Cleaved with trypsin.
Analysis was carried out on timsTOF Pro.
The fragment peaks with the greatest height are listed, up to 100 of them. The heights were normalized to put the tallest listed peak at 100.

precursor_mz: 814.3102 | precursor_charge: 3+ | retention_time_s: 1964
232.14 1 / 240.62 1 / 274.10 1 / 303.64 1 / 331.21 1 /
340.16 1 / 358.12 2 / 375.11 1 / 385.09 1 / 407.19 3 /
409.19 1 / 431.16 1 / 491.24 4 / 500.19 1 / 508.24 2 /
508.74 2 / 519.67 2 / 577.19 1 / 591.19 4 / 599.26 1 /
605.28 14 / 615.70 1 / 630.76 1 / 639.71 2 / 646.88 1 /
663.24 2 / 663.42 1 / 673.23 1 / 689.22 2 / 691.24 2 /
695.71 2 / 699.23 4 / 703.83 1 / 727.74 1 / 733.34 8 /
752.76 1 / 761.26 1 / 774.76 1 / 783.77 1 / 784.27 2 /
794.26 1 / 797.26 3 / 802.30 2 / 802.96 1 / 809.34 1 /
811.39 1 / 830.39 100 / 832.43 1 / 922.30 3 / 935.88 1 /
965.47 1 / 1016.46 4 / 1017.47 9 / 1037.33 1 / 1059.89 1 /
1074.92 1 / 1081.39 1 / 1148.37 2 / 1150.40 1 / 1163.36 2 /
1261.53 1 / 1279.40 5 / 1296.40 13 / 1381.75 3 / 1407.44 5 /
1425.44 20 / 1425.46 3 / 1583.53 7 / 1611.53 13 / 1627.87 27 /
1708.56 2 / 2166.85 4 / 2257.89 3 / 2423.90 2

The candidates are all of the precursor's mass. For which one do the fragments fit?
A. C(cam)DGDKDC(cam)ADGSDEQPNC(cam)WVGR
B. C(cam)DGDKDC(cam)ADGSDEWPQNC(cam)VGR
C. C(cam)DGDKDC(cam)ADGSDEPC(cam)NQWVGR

Option B. For the b and y ions, the match counts are 10 for A, 16 for B and 10 for C.

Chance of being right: 0.99
Peak assignments:
232.14  y2
331.21  y3
340.16  internal PQN
407.19  y7-NH3++
491.24  y4
508.74  y8++
591.19  b11++
599.26  internal PQNC(cam)V
605.28  y5
630.76  y10++
639.71  b12-H2O++
663.24  a6
673.23  b6-H2O
691.24  b6
733.34  y6
797.26  b14-H2O++
830.39  y7
922.30  b8
1016.46  y8
1037.33  b9
1074.92  y19-NH3++
1163.36  b11-H2O
1296.40  b12
1407.44  b13-H2O
1425.46  b13
1583.53  a14
1611.53  b14
1708.56  b15